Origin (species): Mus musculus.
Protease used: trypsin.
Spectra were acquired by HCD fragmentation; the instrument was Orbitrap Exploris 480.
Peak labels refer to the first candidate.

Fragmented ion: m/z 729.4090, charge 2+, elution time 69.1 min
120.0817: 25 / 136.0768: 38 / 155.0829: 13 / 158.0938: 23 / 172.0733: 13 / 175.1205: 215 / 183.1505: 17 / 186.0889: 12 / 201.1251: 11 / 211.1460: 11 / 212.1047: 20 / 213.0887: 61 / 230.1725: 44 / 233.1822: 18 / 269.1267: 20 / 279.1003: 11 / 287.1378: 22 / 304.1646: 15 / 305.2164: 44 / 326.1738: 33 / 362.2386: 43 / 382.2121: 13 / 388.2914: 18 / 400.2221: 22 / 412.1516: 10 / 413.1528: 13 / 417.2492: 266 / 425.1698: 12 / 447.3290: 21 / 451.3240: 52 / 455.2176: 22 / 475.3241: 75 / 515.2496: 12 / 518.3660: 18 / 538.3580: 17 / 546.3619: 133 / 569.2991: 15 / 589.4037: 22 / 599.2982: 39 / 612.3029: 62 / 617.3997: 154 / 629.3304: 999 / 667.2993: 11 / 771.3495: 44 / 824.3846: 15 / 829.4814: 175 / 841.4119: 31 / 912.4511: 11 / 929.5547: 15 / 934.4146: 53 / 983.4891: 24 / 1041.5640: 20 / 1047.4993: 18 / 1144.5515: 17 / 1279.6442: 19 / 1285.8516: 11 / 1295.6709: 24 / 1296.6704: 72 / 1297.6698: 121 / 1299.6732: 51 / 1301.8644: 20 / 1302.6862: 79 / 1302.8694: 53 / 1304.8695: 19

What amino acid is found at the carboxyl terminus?
R = arginine.

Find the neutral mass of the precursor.
Result 1456.803 Da; calc: (m/z − 1.00728) × 2.

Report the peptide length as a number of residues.
The peptide has 11 residues.

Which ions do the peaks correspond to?
175.1205 -> y(1)+ | 304.1646 -> y(2)+ | 417.2492 -> y(3)+ | 629.3304 -> y(5)+ | 841.4119 -> y(7)+ | 912.4511 -> y(8)+ | 983.4891 -> y(9)+ | 362.2386 -> b(1)+ | 475.3241 -> b(2)+ | 546.3619 -> b(3)+ | 617.3997 -> b(4)+ | 829.4814 -> b(6)+ | 1041.5640 -> b(8)+ | 158.0938 -> y(1)-NH3+ | 287.1378 -> y(2)-NH3+ | 400.2221 -> y(3)-NH3+ | 515.2496 -> y(4)-NH3+ | 612.3029 -> y(5)-NH3+ | 824.3846 -> y(7)-NH3+ | 447.3290 -> a(2)+ | 518.3660 -> a(3)+ | 589.4037 -> a(4)+ | 213.0887 -> int PD | 326.1738 -> int PDL | 425.1698 -> int PDPD | 455.2176 -> int PDLE | 667.2993 -> int PDPDLE | 305.2164 -> whole tag

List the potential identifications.
[TMTpro]-GLAAPDPDLER (high, 99%)